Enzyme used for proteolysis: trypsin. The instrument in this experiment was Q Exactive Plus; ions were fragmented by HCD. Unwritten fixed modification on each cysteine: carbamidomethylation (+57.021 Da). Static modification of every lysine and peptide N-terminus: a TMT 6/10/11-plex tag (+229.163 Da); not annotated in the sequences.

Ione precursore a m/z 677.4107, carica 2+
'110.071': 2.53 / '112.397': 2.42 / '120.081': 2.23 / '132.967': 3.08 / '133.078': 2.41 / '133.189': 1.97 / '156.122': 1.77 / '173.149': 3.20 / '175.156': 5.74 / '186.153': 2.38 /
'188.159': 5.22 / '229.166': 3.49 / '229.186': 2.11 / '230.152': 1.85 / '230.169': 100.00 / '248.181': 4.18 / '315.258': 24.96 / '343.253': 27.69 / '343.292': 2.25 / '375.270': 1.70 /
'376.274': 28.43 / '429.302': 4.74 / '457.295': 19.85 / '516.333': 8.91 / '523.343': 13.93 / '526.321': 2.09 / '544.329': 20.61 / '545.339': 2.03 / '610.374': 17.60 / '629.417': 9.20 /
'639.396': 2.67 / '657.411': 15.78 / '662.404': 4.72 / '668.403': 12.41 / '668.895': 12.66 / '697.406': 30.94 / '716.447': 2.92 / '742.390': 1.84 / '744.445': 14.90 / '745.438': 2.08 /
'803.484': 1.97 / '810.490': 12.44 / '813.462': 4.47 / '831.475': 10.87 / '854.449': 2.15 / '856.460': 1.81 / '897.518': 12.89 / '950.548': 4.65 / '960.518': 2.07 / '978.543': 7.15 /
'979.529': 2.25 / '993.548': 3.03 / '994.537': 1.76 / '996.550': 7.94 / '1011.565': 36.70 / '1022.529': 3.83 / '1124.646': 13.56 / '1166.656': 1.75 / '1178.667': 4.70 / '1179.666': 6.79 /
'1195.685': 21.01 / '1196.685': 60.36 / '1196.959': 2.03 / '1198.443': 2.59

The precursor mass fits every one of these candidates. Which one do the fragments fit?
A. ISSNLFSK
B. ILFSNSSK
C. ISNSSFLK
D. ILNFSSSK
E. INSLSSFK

E.

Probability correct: 99%
Ions assigned: imm F 120.081; tag ion 230.169; a1 315.258; b1 343.253; y1 376.274; a2 429.302; b2 457.295; a3 516.333; y2 523.343; b3-H2O 526.321; b3 544.329; y3 610.374; a4 629.417; b4-H2O 639.396; b4 657.411; precursor-H2O++ 668.403; precursor-NH3++ 668.895; y4 697.406; a5 716.447; b5 744.445; a6 803.484; y5 810.490; b6-H2O 813.462; b6 831.475; y6 897.518; a7 950.548; b7 978.543; y7-H2O 993.548; y7-NH3 994.537; y7 1011.565